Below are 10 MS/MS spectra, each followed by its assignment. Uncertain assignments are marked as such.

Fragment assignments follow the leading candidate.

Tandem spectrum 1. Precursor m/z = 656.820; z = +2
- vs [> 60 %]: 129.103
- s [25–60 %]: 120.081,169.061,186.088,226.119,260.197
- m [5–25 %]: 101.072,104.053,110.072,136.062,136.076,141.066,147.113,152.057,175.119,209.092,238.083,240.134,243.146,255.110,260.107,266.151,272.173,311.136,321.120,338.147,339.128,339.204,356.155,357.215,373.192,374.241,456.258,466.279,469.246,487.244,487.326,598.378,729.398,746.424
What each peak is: 260.197 (y2 +KI), 374.241 (y3 +N), 487.326 (y4 +L), 746.424 (y6 +MQ), 186.088 (b2 +AN), 357.215 (y3-NH3), 729.398 (y6-NH3), 169.061 (b2-NH3), 255.110 (b3-H3PO4), 356.155 (b4-H3PO4), 469.246 (b5-H3PO4), 373.192 (internal-IMQ), 101.072 (immonium Q), 104.053 (immonium M)
Call: ANS[Phospho]TIMQLNKI [0.85]; ANST[Phospho]IMQLNKI [0.15]
Positional isomers that this scan does not fully resolve.

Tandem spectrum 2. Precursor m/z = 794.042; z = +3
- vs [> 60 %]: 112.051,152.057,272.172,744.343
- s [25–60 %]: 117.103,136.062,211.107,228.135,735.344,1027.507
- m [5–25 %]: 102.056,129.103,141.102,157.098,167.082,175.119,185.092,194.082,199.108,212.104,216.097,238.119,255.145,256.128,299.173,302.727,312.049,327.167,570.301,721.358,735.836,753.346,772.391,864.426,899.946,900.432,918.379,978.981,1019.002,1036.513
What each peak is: 175.119 (y1 +R), 272.172 (y2 +P), 228.135 (b2 +VQ), 255.145 (y2-NH3), 864.426 (y18-H3PO4++), 899.946 (y19-H3PO4++), 978.981 (y21-H3PO4++), 1027.507 (y22-H3PO4++), 211.107 (b2-NH3), 721.358 (b8-H2O), 216.097 (internal-GAS), 238.119 (internal-PSA-H2O), 256.128 (internal-PSA), 327.167 (internal-PQT)
Call: VQPSAAANTAAGASSSSS[Phospho]RPQTPR selected as M+1 [0.20]; VQPSAAANTAAGASSSS[Phospho]SRPQTPR selected as M+1 [0.15]; VQPSAAANTAAGASSS[Phospho]SSRPQTPR selected as M+1 [0.15]; VQPSAAANTAAGASS[Phospho]SSSRPQTPR selected as M+1 [0.15]
Positional isomers that this scan does not fully resolve.

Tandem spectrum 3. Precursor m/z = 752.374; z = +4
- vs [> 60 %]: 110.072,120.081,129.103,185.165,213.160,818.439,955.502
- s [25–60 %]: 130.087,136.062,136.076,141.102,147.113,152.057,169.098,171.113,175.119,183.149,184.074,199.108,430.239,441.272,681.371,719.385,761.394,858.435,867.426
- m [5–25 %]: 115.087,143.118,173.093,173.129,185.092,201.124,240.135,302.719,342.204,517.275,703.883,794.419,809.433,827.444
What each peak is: 175.119 (y1 +R), 430.239 (y4 +PTG), 517.275 (y5 +S), 761.394 (y7 +PF), 955.502 (y9 +PP), 867.426 (y16++), 213.160 (b2 +VL), 441.272 (b4 +LD), 719.385 (y14-H3PO4++), 818.439 (y16-H3PO4++), 185.165 (a2), 143.118 (internal-VA-CO), 171.113 (internal-VA), 173.129 (internal-SL-CO), 185.092 (internal-SP), 199.108 (internal-PT), 201.124 (internal-SL), 342.204 (internal-LLD), 120.081 (immonium F)
Call: VLLDVASSLGDSDPTSGLRS[Phospho]PPPFSPTGR selected as M+1 [0.50]; VLLDVASSLGDSDPTS[Phospho]GLRSPPPFSPTGR selected as M+1 [0.35]
Positional isomers that this scan does not fully resolve.

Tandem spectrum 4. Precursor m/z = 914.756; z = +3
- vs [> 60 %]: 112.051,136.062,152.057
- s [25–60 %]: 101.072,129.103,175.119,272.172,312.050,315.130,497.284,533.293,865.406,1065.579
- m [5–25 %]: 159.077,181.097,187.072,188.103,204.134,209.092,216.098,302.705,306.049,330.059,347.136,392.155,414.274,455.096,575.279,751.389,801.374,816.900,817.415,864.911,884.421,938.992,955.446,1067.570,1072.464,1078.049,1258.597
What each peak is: 175.119 (y1 +R), 272.172 (y2 +P), 1065.579 (y9), 533.293 (y9++), 187.072 (b2 +GE), 315.130 (b3 +Q), 938.992 (y17-H3PO4++), 159.077 (a2), 101.072 (immonium Q)
Call: GEQLTAS[Phospho]PTSMS[Phospho]PTKPPQQSQKPR selected as M+1 [0.35]; GEQLTAS[Phospho]PTS[Phospho]MSPTKPPQQSQKPR selected as M+1 [0.10]; GEQLT[Phospho]ASPTSMS[Phospho]PTKPPQQSQKPR selected as M+1 [0.10]; GEQLTAS[Phospho]PT[Phospho]SMSPTKPPQQSQKPR selected as M+1 [0.05]
Positional isomers that this scan does not fully resolve.

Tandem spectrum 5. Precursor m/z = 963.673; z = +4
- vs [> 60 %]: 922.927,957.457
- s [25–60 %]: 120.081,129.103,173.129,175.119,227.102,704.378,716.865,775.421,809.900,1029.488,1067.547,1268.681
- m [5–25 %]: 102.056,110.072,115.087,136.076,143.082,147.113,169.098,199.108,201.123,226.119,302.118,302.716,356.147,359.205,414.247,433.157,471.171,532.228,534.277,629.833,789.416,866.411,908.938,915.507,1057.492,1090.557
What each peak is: 175.119 (y1 +R), 414.247 (y4 +PAA), 629.833 (y11++), 716.865 (y13++ +SS), 809.900 (y15++ +GE), 908.938 (y17-H3PO4++), 957.457 (y18-H3PO4++), 1057.492 (y20-H3PO4++), 102.056 (immonium E), 120.081 (immonium F)
Call: ASM[Oxidation]SAIANKFQDNEDAEPS[Phospho]EGESSPFEEVSRPAAR selected as M+2 [0.55]

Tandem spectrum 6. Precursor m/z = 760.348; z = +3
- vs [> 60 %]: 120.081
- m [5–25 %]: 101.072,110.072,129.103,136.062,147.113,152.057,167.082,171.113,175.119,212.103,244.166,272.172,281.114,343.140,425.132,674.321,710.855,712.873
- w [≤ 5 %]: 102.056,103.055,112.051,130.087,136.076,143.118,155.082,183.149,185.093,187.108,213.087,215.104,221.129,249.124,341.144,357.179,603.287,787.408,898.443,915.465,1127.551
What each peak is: 175.119 (y1 +R), 603.287 (y5), 674.321 (y6 +A), 787.408 (y7 +L), 915.465 (y8 +Q), 1127.551 (y10 +PD), 249.124 (b2 +TF), 898.443 (y8-NH3), 221.129 (a2), 185.093 (internal-DP-CO), 212.103 (internal-PN), 213.087 (internal-DP), 341.144 (internal-PDQ), 357.179 (internal-DQL), 101.072 (immonium Q), 102.056 (immonium E), 120.081 (immonium F)
Call: TFLSS[Phospho]DPLPNPDQLANNEAR [0.45]; TFLS[Phospho]SDPLPNPDQLANNEAR [0.45]
Positional isomers that this scan does not fully resolve.

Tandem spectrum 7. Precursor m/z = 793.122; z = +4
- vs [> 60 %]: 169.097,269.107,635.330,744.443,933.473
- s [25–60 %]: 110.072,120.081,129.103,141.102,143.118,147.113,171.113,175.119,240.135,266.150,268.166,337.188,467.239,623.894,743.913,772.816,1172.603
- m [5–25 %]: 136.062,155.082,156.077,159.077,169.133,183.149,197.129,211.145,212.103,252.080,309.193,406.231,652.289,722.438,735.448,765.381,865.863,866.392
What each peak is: 147.113 (y1 +K), 406.231 (y4 +STA), 765.381 (y7 +IMD), 933.473 (y9 +PA), 467.239 (y9++), 1172.603 (y12 +PAA), 635.330 (y13++ +P), 269.107 (b2 +MH), 865.863 (b16++), 129.103 (y1-H2O), 772.816 (b14-H2O++), 240.135 (internal-PAA), 266.150 (internal-APP), 268.166 (internal-PAV), 337.188 (internal-APPA), 110.072 (immonium H)
Call: MHSSVESERPAS[Phospho]PSPAVAPPAAPAIMDSTAK [0.30]; MHSS[Phospho]VESERPASPSPAVAPPAAPAIMDSTAK [0.20]; MHSSVESERPASPS[Phospho]PAVAPPAAPAIMDSTAK [0.15]; MHS[Phospho]SVESERPASPSPAVAPPAAPAIMDSTAK [0.15]
Positional isomers that this scan does not fully resolve.

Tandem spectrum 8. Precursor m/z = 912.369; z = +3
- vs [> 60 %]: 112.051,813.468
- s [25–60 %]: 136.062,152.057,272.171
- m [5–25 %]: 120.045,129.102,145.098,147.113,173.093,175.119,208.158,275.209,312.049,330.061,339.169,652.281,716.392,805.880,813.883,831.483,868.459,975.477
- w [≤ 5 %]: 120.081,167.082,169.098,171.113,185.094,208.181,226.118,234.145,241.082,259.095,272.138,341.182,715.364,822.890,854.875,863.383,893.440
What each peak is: 147.113 (y1 +K), 275.209 (y2 +K), 716.392 (y6), 854.875 (y15++), 173.093 (b2 +TA), 129.102 (y1-H2O), 341.182 (b4-H3PO4), 145.098 (a2)
Call: TAVS[Phospho]EDEDVEM[Oxidation]ADASDEQPQTDKK selected as M+1 [0.75]; TAVSEDEDVEM[Oxidation]ADAS[Phospho]DEQPQTDKK selected as M+1 [0.10]
Positional isomers that this scan does not fully resolve.

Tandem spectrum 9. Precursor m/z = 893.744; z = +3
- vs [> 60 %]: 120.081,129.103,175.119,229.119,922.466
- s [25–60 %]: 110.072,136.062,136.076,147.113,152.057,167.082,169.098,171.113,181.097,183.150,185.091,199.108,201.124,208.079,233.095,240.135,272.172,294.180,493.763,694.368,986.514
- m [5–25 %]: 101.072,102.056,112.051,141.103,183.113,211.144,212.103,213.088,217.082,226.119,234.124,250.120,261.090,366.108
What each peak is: 147.113 (y1 +K), 986.514 (y8), 493.763 (y8++), 229.119 (b2 +LD), 129.103 (y1-H2O), 201.124 (a2), 101.072 (immonium Q), 102.056 (immonium E)
Call: LDTPTMPST[Phospho]PLLDDDPDQLEKEK selected as M+1 [0.20]; LDTPTMPS[Phospho]TPLLDDDPDQLEKEK selected as M+1 [0.10]; LDT[Phospho]PTMPSTPLLDDDPDQLEKEK selected as M+1 [0.10]; LDTPT[Phospho]MPSTPLLDDDPDQLEKEK selected as M+1 [0.05]
Positional isomers that this scan does not fully resolve.

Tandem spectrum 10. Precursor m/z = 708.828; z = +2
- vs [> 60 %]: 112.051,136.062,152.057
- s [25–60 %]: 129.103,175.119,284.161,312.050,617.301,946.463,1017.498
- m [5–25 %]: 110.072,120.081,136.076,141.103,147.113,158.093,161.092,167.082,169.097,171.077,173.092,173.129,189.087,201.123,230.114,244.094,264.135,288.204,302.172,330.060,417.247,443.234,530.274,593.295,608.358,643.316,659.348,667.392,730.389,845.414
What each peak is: 175.119 (y1 +R), 189.087 (b2 +TS), 302.172 (b3 +I), 158.093 (y1-NH3), 443.234 (y4-H3PO4), 530.274 (y5-H3PO4), 617.301 (y6-H3PO4), 730.389 (y7-H3PO4), 845.414 (y8-H3PO4), 946.463 (y9-H3PO4), 1017.498 (y10-H3PO4), 171.077 (b2-H2O), 284.161 (b3-H2O), 161.092 (a2)
Call: TSIATDLSSAQS[Phospho]R [0.75]; TSIATDLSS[Phospho]AQSR [0.10]
Positional isomers that this scan does not fully resolve.

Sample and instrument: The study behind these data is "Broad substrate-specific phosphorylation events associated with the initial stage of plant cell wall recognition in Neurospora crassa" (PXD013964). The sample is from Neurospora crassa. The protease here was trypsin. Spectrometer: Q Exactive.